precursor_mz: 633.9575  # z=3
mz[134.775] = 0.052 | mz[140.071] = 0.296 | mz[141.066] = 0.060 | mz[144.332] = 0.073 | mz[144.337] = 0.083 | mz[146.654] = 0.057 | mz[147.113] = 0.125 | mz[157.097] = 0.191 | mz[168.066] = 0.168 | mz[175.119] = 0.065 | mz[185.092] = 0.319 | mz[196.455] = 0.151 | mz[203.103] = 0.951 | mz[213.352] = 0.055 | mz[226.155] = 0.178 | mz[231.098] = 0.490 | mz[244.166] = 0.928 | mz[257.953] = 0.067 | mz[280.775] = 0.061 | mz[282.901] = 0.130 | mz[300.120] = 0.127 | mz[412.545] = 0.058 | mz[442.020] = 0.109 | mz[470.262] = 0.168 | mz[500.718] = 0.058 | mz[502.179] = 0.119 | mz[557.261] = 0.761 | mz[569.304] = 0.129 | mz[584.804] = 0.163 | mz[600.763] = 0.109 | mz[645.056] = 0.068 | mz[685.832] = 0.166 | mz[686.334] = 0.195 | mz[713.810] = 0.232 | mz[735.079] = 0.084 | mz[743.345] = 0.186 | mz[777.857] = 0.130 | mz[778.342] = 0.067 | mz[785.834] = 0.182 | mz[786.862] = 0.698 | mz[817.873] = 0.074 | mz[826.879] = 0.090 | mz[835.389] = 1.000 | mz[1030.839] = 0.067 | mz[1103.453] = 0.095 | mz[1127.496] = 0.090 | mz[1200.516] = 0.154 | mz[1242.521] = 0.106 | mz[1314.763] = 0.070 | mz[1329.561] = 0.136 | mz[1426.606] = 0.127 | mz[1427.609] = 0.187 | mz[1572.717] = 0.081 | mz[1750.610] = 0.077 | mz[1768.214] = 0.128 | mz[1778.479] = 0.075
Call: TEPSDSDTSQRPEPEPK
Confidence: near certain
Other contenders: nothing close
PTMs: none | Theoretical neutral mass: 1898.8494 Da | Precursor error: +0.7 ppm | Intensity explained: 66% | Organism: Sparus aurata | Order not fixed by the main ion series: T1-E2, S6-D7, T8-E13, P14-E15
Peaks accounted for: y1 at 147.11, int(PS-CO) at 157.10, int(PS) at 185.09, a2 at 203.10, y2-H2O at 226.16, b2 at 231.10, y2 at 244.17, int(PSD) at 300.12, y4 at 470.26, int(PSDSD) at 502.18, y15³⁺ at 557.26, y10²⁺ at 584.80, y12²⁺ at 685.83, y12²⁺ M+1 at 686.33, y13²⁺ at 743.35, y14-H2O²⁺ at 777.86, y14-NH3²⁺ at 778.34, y14²⁺ at 786.86, y15-NH3²⁺ at 826.88, y15²⁺ at 835.39, y14 at 1572.72

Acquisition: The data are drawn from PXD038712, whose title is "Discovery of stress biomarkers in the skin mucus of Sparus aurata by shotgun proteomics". Sample source (organism): Sparus aurata. The sample: material: skin mucus; treatment: hypoxia. Protease: trypsin. Spectrometer: Q Exactive.